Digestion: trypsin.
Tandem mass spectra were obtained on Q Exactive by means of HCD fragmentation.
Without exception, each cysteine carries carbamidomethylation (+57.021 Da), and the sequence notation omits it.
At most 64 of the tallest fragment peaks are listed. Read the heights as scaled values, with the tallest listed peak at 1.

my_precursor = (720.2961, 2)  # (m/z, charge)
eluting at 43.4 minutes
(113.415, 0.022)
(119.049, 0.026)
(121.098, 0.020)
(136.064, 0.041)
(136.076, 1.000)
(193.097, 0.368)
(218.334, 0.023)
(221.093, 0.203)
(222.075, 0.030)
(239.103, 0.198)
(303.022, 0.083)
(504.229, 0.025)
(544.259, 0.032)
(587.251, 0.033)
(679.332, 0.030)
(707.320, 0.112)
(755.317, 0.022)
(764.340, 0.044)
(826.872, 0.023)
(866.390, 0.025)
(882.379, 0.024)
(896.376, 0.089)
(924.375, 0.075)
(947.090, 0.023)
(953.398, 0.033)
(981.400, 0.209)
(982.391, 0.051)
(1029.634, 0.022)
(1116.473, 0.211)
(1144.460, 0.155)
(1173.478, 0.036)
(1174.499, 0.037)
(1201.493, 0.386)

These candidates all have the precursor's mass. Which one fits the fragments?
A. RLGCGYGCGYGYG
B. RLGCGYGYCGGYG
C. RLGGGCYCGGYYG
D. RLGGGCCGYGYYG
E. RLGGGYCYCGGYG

Chosen: A (RLGCGYGCGYGYG).

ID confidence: confident, 99%
Ion assignments:
imm(Y): 136.076
b(11): 1201.493
b(9): 981.400
y(2)-H2O: 221.093
y(2): 239.103
b(10): 1144.460
b(6): 707.320
a(8): 896.376
b(8): 924.375
b(7): 764.340
a(11): 1173.478
a(9): 953.398
b(5): 544.259
a(6): 679.332